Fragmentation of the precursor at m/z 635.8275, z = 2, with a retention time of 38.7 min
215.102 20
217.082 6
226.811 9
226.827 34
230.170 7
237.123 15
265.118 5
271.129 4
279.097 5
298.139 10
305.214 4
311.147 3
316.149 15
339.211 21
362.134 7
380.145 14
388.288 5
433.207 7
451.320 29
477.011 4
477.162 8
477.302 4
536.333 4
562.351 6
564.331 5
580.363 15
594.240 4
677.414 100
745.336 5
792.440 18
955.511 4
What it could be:
  VDTYDPEK[TMTpro] [almost certain]
Mods: a TMTpro tag on K8
Chemical formula: C50[13C]7H88N10[15N]2O20
Calculated mass: 1269.6413 Da
Error: -0.7 ppm
Matched intensity: 69%
Cleavages seen: 6 of 7
Neutral mass: 1269.640 Da
Peak assignments: 215.102 b2, 217.082 int. DT, 237.123 int. TY-CO, 265.118 int. TY, 279.097 int. YD, 298.139 b3-H2O, 305.214 tag ion, 316.149 b3, 362.134 int. DTY-H2O, 380.145 int. DTY, 451.320 y1, 562.351 y2-H2O, 580.363 y2, 594.240 b5, 677.414 y3, 792.440 y4, 955.511 y5

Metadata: The sample was digested using trypsin. Data acquired on Orbitrap Fusion Lumos.